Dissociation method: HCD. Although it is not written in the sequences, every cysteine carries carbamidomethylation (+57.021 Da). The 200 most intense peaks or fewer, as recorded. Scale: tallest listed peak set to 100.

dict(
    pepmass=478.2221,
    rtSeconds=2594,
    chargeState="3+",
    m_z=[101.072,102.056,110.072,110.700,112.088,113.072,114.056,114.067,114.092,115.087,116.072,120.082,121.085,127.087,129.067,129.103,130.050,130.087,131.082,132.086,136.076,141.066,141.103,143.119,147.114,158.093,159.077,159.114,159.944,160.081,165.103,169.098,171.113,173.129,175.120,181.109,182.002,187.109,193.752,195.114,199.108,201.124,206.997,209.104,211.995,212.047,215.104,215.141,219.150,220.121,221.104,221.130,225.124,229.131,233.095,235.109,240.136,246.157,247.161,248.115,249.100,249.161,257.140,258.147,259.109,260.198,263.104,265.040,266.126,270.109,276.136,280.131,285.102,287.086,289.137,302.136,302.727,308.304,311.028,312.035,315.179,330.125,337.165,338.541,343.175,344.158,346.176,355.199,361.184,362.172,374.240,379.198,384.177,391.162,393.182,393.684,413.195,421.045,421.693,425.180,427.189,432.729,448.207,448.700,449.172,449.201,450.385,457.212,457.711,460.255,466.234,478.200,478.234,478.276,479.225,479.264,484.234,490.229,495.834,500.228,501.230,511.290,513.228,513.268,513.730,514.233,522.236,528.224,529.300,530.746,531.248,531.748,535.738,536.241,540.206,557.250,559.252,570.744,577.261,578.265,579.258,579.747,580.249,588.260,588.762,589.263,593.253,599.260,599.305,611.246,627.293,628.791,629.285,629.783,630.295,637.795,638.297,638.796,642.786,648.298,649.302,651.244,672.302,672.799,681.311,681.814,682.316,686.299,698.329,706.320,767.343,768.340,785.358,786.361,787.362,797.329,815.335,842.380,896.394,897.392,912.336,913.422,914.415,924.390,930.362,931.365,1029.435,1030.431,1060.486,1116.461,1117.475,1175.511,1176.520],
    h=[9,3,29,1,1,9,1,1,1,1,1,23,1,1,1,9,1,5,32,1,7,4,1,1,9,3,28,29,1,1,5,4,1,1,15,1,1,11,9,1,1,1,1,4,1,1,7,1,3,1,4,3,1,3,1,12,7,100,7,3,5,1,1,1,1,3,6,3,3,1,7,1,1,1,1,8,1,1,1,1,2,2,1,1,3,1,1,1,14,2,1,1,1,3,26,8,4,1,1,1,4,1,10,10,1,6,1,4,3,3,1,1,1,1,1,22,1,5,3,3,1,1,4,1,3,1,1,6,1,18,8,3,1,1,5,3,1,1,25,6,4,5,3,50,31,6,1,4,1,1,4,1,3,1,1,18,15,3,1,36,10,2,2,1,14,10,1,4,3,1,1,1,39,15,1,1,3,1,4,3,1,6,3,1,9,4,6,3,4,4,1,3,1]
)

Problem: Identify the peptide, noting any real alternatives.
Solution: ASVDFQHASEDAR - 99%

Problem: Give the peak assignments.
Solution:
* 101.072 = imm(Q)
* 102.056 = imm(E)
* 110.072 = imm(H)
* 112.088 = imm(R-NH3)
* 120.082 = imm(F)
* 121.085 = imm(F)+i
* 131.082 = a2
* 132.086 = a2+i
* 141.066 = b2-H2O
* 158.093 = y1-NH3
* 159.077 = b2
* 159.114 = SV-CO internal
* 160.081 = b2+i
* 169.098 = SV-H2O internal
* 175.120 = y1
* 181.109 = HA-CO internal
* 187.109 = SV internal
* 209.104 = HA internal
* 215.104 = VD internal
* 229.131 = y2-NH3
* 235.109 = DF-CO internal
* 240.136 = b3-H2O
* 246.157 = y2
* 247.161 = y2+i
* 258.147 = b3
* 263.104 = DF internal
* 266.126 = QH internal
* 276.136 = FQ internal
* 280.131 = y5-H2O^2
* 289.137 = y5^2
* 302.136 = SVD internal
* 337.165 = QHA internal
* 343.175 = y3-H2O
* 344.158 = y3-NH3
* 361.184 = y3
* 362.172 = VDF internal
* 384.177 = b7-H2O^2
* 391.162 = DFQ internal
* 393.182 = b7^2
* 393.684 = b7^2+i
* 413.195 = FQH internal
* 425.180 = HASE internal
* 448.207 = y8-H2O^2
* 448.700 = y8-NH3^2
* 449.201 = y8-NH3^2+i
* 457.212 = y8^2
* 457.711 = y8^2+i
* 484.234 = FQHA internal
* 490.229 = y4
* 522.236 = y9-NH3^2
* 528.224 = b10-NH3^2
* 530.746 = y9^2
* 531.248 = y9^2+i
* 531.748 = y9^2+2i
* 559.252 = y5-H2O
* 577.261 = y5
* 578.265 = y5+i
* 579.258 = y10-H2O^2
* 579.747 = y10-NH3^2
* 580.249 = y10-NH3^2+i
* 588.260 = y10^2
* 588.762 = y10^2+i
* 589.263 = y10^2+2i
* 628.791 = y11-H2O^2
* 629.285 = y11-NH3^2
* 629.783 = y11-NH3^2+i
* 637.795 = y11^2
* 638.297 = y11^2+i
* 638.796 = y11^2+2i
* 648.298 = b6
* 649.302 = b6+i
* 672.302 = y12-H2O^2
* 672.799 = y12-H2O^2+i
* 681.311 = y12^2
* 681.814 = y12^2+i
* 682.316 = y12^2+2i
* 785.358 = b7
* 786.361 = b7+i
* 787.362 = b7+2i
* 896.394 = y8-NH3
* 897.392 = y8-NH3+i
* 913.422 = y8
* 1060.486 = y9
* 1175.511 = y10
* 1176.520 = y10+i

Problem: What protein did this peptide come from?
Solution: Leukocyte elastase inhibitor (SERPINB1, P30740), residues 117 to 129.

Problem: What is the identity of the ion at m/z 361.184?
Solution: The signal at m/z 361.184 corresponds to y3, namely the last 3 residues (DAR), charge 1+.

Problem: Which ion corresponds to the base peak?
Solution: Ion y2 is the peak at m/z 246.157: the last 2 residues (AR), charge 1+.